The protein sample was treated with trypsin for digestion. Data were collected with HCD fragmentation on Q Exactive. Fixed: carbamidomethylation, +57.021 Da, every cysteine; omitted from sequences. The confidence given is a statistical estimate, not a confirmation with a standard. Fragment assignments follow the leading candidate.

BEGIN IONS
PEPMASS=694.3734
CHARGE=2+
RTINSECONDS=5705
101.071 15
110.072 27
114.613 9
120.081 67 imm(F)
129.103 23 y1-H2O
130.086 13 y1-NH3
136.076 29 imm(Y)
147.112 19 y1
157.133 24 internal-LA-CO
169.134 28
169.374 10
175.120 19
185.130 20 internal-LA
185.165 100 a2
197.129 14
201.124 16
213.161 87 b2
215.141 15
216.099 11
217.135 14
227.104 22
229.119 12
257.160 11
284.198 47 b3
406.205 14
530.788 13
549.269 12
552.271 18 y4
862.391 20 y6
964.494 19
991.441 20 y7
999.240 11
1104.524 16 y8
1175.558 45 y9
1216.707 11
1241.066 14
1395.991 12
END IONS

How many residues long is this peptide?
Its length is 11 residues.

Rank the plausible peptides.
VLAIEYFFEEK
Conf.: very likely, 90%
Next best: n/a

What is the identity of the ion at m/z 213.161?
That's b2 at m/z 213.161, in other words the first 2 residues (VL), charge 1+.

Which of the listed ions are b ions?
b2 and b3.

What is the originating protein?
Copine-6 (Cpne6, Q9Z140), residues 74 to 84.

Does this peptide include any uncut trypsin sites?
There are none.